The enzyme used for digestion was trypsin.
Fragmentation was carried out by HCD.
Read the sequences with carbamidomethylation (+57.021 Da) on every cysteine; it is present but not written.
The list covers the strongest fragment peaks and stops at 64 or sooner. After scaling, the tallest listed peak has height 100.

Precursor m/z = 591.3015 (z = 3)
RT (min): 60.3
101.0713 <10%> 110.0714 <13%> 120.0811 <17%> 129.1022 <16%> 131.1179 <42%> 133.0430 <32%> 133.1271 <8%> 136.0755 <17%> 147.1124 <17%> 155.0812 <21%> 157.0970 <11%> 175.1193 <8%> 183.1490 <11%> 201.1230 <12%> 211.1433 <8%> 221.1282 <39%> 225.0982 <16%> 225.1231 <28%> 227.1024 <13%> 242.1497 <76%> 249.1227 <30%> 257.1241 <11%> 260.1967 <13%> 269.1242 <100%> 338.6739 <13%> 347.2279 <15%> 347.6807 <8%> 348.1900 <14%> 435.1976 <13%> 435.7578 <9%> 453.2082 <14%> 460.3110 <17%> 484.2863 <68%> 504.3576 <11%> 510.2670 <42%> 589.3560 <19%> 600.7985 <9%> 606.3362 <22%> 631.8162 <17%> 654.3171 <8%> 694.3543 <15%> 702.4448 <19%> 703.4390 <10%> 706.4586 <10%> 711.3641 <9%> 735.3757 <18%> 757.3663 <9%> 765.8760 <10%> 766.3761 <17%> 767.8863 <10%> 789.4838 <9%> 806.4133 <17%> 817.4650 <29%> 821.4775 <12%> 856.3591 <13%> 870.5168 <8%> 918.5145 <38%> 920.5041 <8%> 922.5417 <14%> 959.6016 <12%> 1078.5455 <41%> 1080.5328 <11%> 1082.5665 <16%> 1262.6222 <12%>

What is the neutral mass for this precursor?
It is 1770.883 Da, since (m/z − 1.00728) × 3 gives that value.

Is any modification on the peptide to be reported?
No modification to report.

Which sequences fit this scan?
IQPGNPSCTDLELSLK
Confidence: very strong, 99%

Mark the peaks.
y(1) = 147.1124 | y(2) = 260.1967 | y(3) = 347.2279 | y(4) = 460.3110 | y(5) = 589.3560 | y(6) = 702.4448 | y(7) = 817.4650 | y(8) = 918.5145 | y(9) = 1078.5455 | y(11) = 1262.6222 | y(11)^2 = 631.8162 | y(14)^2 = 765.8760 | b(2) = 242.1497 | b(5) = 510.2670 | b(7) = 694.3543 | y(1)-18 = 129.1022 | y(14)-17^2 = 757.3663 | b(2)-17 = 225.1231 | internal PGN = 269.1242 | internal PGNPS = 453.2082 | imm(Q) = 101.0713 | imm(C(cam)) = 133.0430 | y(14)^2 iso1 = 766.3761
Further peaks fit a co-eluting peptide: AQGMPEGGGALAEGFQVR (3+), giving y(1) = 175.1193 | b(3) = 257.1241 | y(5) = 606.3362 | y(6) = 735.3757 | y(7) = 806.4133 | b(10) = 856.3591